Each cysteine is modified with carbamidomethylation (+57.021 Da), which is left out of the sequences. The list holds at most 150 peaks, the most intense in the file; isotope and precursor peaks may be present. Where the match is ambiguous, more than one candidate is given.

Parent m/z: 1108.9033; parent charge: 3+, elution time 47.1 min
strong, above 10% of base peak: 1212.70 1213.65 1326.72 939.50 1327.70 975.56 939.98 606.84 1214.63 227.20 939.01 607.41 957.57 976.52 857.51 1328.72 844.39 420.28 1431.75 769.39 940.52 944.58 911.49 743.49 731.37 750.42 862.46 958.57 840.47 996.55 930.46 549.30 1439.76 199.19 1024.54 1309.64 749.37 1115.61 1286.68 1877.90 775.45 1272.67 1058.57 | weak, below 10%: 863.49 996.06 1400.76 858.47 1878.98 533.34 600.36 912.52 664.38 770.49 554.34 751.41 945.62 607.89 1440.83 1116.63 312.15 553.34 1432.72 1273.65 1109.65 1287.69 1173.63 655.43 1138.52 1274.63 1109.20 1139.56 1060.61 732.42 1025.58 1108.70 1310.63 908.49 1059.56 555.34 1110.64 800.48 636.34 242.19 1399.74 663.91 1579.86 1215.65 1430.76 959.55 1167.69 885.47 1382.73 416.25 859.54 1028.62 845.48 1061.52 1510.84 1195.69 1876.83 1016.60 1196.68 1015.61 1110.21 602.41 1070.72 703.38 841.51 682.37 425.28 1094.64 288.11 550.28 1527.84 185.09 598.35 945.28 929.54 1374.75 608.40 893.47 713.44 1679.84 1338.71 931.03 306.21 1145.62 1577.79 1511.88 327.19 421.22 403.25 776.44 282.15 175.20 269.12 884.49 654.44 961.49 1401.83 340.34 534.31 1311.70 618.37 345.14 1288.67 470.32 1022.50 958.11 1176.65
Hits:
* LLPSGSGYSIPDVIQTDAAINPGNSGGPLLNMR (99%)
Modifications: none
Formula: C144H234N40O48S
Calculated monoisotopic mass: 3323.6820 Da
Matched intensity: 42%
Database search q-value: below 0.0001
Protein: 2-alkenal reductase (Nmar_0594, A9A361)
Position in protein: 188-220
Neutral mass: 3323.688 Da
Order not fixed by the main ion series: P3-Y8, P11-V13, T16-A19, P28-L29
Fragment matches:
y1+ 175.20
y2+ 306.21
y3+ 420.28
y4+ 533.34
y6+ 743.49
y7+ 800.48
y8+ 857.51
y9+ 944.58
y10+ 1058.57
y11+ 1115.61
y12+ 1212.70
y12++ 606.84
y13+ 1326.72
y13++ 663.91
y14+ 1439.76
b2+ 227.20
b8+ 775.45
b9+ 862.46
b10+ 975.56
b13+ 1286.68
b14+ 1399.74
b15+ 1527.84
y3-NH3+ 403.25
y12-NH3+ 1195.69
y13-NH3+ 1309.64
y17-NH3+ 1679.84
b9-H2O+ 844.39
b10-H2O+ 957.57
a2+ 199.19
y3+ M+1 421.22
b8+ M+1 776.44
b9-H2O+ M+1 845.48
y8+ M+1 858.47
b10+ M+1 976.52
y10+ M+1 1059.56
y11+ M+1 1116.63
y12+ M+1 1213.65
b13+ M+1 1287.69
y13-NH3+ M+1 1310.63
y13+ M+1 1327.70
y14+ M+1 1440.83

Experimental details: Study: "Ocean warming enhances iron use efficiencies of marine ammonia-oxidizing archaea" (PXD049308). The sample is from Nitrosopumilus maritimus SCM1. Recorded for this sample: strain: SCM1; material: whole cells; medium: trace metal clean medium with 1 mM ammonia. Digested with trypsin. Instrument | Orbitrap Fusion. Expect fragment mass errors of up to 0.5 m/z.